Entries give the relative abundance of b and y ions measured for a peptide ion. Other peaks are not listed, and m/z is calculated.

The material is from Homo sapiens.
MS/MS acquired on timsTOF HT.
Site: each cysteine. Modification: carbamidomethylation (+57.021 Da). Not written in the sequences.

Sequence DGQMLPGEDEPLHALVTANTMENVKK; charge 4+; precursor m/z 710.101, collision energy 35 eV
m/z=301.114 abundance=40 id=b3,
m/z=432.155 abundance=28 id=b4,
m/z=545.239 abundance=59 id=b5,
m/z=674.369 abundance=53 id=y12(2+),
m/z=748.402 abundance=39 id=y6,
m/z=828.356 abundance=100 id=b8,
m/z=883.485 abundance=45 id=y16(2+),
m/z=1034.530 abundance=34 id=y9,
m/z=1098.552 abundance=79 id=y20(2+),
m/z=1135.578 abundance=34 id=y10

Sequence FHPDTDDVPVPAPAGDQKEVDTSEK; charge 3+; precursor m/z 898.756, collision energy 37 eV
m/z=285.135 abundance=67 id=b2,
m/z=618.291 abundance=100 id=y11(2+),
m/z=713.289 abundance=88 id=b6,
m/z=786.381 abundance=66 id=y15(2+),
m/z=991.489 abundance=65 id=y19(2+),
m/z=1008.969 abundance=56 id=b19(2+),
m/z=1116.016 abundance=89 id=b21(2+),
m/z=1123.505 abundance=38 id=b10,
m/z=1205.566 abundance=25 id=y23(2+),
m/z=1235.575 abundance=67 id=y11

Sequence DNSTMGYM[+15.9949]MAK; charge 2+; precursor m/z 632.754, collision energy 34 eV
m/z=230.077 abundance=100 id=b2,
m/z=496.226 abundance=29 id=y4,
m/z=716.311 abundance=48 id=y6,
m/z=847.351 abundance=57 id=y7,
m/z=948.399 abundance=35 id=y8,
m/z=1035.431 abundance=31 id=y9

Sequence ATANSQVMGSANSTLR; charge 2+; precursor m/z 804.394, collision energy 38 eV
m/z=389.251 abundance=97 id=y3,
m/z=573.263 abundance=68 id=b6,
m/z=661.363 abundance=34 id=y6,
m/z=748.395 abundance=51 id=y7,
m/z=803.372 abundance=100 id=b8,
m/z=805.416 abundance=73 id=y8,
m/z=860.393 abundance=68 id=b9,
m/z=936.457 abundance=95 id=y9,
m/z=1163.584 abundance=89 id=y11,
m/z=1250.616 abundance=42 id=y12,
m/z=1435.696 abundance=52 id=y14

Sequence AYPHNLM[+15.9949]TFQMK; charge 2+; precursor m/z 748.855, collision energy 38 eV
m/z=235.108 abundance=87 id=b2,
m/z=278.153 abundance=85 id=y2,
m/z=406.212 abundance=100 id=y3,
m/z=583.262 abundance=100 id=b5,
m/z=654.328 abundance=34 id=y5,
m/z=696.346 abundance=52 id=b6,
m/z=801.363 abundance=44 id=y6,
m/z=914.447 abundance=38 id=y7,
m/z=944.429 abundance=30 id=b8,
m/z=1028.490 abundance=94 id=y8,
m/z=1165.549 abundance=43 id=y9,
m/z=1219.556 abundance=37 id=b10

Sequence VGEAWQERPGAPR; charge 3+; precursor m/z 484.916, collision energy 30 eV
m/z=272.172 abundance=49 id=y2,
m/z=327.196 abundance=100 id=y6(2+),
m/z=391.717 abundance=88 id=y7(2+),
m/z=497.283 abundance=89 id=y5,
m/z=548.786 abundance=82 id=y9(2+),
m/z=584.305 abundance=68 id=y10(2+),
m/z=639.815 abundance=77 id=b12(2+),
m/z=648.826 abundance=68 id=y11(2+),
m/z=677.337 abundance=61 id=y12(2+)

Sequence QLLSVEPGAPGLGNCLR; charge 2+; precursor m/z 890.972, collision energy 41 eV
m/z=242.150 abundance=67 id=b2,
m/z=355.234 abundance=41 id=b3,
m/z=442.266 abundance=54 id=b4,
m/z=541.334 abundance=57 id=b5,
m/z=562.277 abundance=78 id=y4,
m/z=619.298 abundance=54 id=y5,
m/z=670.377 abundance=99 id=b6,
m/z=886.456 abundance=38 id=y8,
m/z=957.493 abundance=50 id=y9,
m/z=1014.515 abundance=90 id=y10,
m/z=1111.568 abundance=100 id=y11,
m/z=1240.610 abundance=38 id=y12,
m/z=1339.679 abundance=42 id=y13,
m/z=1426.711 abundance=39 id=y14,
m/z=1539.795 abundance=37 id=y15

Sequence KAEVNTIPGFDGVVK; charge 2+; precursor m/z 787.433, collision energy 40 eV
m/z=329.182 abundance=41 id=b3,
m/z=402.271 abundance=100 id=y4,
m/z=517.298 abundance=31 id=y5,
m/z=542.293 abundance=60 id=b5,
m/z=643.341 abundance=19 id=b6,
m/z=721.388 abundance=37 id=y7,
m/z=756.425 abundance=60 id=b7,
m/z=818.441 abundance=71 id=y8,
m/z=853.478 abundance=25 id=b8,
m/z=931.525 abundance=81 id=y9,
m/z=1146.615 abundance=19 id=y11,
m/z=1374.726 abundance=39 id=y13

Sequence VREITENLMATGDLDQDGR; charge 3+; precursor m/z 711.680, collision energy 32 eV
m/z=421.722 abundance=56 id=b7(2+),
m/z=475.226 abundance=46 id=y4,
m/z=478.264 abundance=77 id=b8(2+),
m/z=488.720 abundance=54 id=y9(2+),
m/z=498.303 abundance=75 id=b4,
m/z=524.239 abundance=75 id=y10(2+),
m/z=543.784 abundance=43 id=b9(2+),
m/z=579.303 abundance=41 id=b10(2+),
m/z=589.759 abundance=41 id=y11(2+),
m/z=590.253 abundance=31 id=y5,
m/z=599.351 abundance=38 id=b5,
m/z=629.827 abundance=89 id=b11(2+),
m/z=646.301 abundance=80 id=y12(2+),
m/z=658.337 abundance=67 id=b12(2+),
m/z=703.322 abundance=38 id=y13(2+),
m/z=703.337 abundance=68 id=y6,
m/z=728.394 abundance=49 id=b6,
m/z=818.364 abundance=80 id=y7,
m/z=818.368 abundance=57 id=y15(2+),
m/z=842.437 abundance=57 id=b7,
m/z=875.385 abundance=100 id=y8,
m/z=955.521 abundance=37 id=b8,
m/z=976.433 abundance=87 id=y9,
m/z=1047.470 abundance=42 id=y10,
m/z=1086.561 abundance=32 id=b9,
m/z=1157.598 abundance=36 id=b10,
m/z=1178.511 abundance=31 id=y11,
m/z=1291.595 abundance=54 id=y12

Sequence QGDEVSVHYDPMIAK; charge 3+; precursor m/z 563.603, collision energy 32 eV
m/z=218.150 abundance=45 id=y2,
m/z=331.234 abundance=45 id=y3,
m/z=430.157 abundance=41 id=b4,
m/z=487.742 abundance=39 id=y8(2+),
m/z=529.225 abundance=33 id=b5,
m/z=537.276 abundance=35 id=y9(2+),
m/z=559.327 abundance=70 id=y5,
m/z=565.741 abundance=30 id=b10(2+),
m/z=580.792 abundance=100 id=y10(2+),
m/z=614.267 abundance=21 id=b11(2+),
m/z=616.257 abundance=57 id=b6,
m/z=630.326 abundance=54 id=y11(2+),
m/z=674.354 abundance=26 id=y6,
m/z=694.848 abundance=99 id=y12(2+),
m/z=752.361 abundance=26 id=y13(2+),
m/z=780.872 abundance=37 id=y14(2+),
m/z=837.417 abundance=62 id=y7,
m/z=852.385 abundance=13 id=b8,
m/z=974.476 abundance=14 id=y8,
m/z=1015.448 abundance=32 id=b9,
m/z=1073.545 abundance=26 id=y9,
m/z=1160.577 abundance=23 id=y10,
m/z=1358.568 abundance=49 id=b12

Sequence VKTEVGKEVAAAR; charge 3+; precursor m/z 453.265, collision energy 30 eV
m/z=317.193 abundance=54 id=y3,
m/z=372.722 abundance=40 id=y7(2+),
m/z=388.230 abundance=78 id=y4,
m/z=450.767 abundance=42 id=y9(2+),
m/z=458.261 abundance=32 id=b4,
m/z=487.299 abundance=29 id=y5,
m/z=515.288 abundance=46 id=y10(2+),
m/z=521.301 abundance=25 id=b10(2+),
m/z=557.329 abundance=34 id=b5,
m/z=565.812 abundance=71 id=y11(2+),
m/z=616.341 abundance=41 id=y6,
m/z=629.859 abundance=48 id=y12(2+),
m/z=742.446 abundance=45 id=b7,
m/z=744.436 abundance=55 id=y7,
m/z=801.458 abundance=100 id=y8,
m/z=871.488 abundance=24 id=b8,
m/z=900.526 abundance=24 id=y9,
m/z=1029.569 abundance=24 id=y10,
m/z=1130.616 abundance=27 id=y11

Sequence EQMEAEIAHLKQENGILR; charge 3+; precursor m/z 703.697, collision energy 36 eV
m/z=258.108 abundance=94 id=b2,
m/z=389.149 abundance=69 id=b3,
m/z=518.192 abundance=41 id=b4,
m/z=535.819 abundance=100 id=y9(2+),
m/z=604.349 abundance=31 id=y10(2+),
m/z=639.867 abundance=60 id=y11(2+),
m/z=696.410 abundance=44 id=y12(2+),
m/z=701.394 abundance=24 id=y6,
m/z=760.931 abundance=74 id=y13(2+),
m/z=796.449 abundance=60 id=y14(2+),
m/z=829.453 abundance=45 id=y7,
m/z=860.971 abundance=66 id=y15(2+),
m/z=926.491 abundance=38 id=y16(2+),
m/z=957.548 abundance=21 id=y8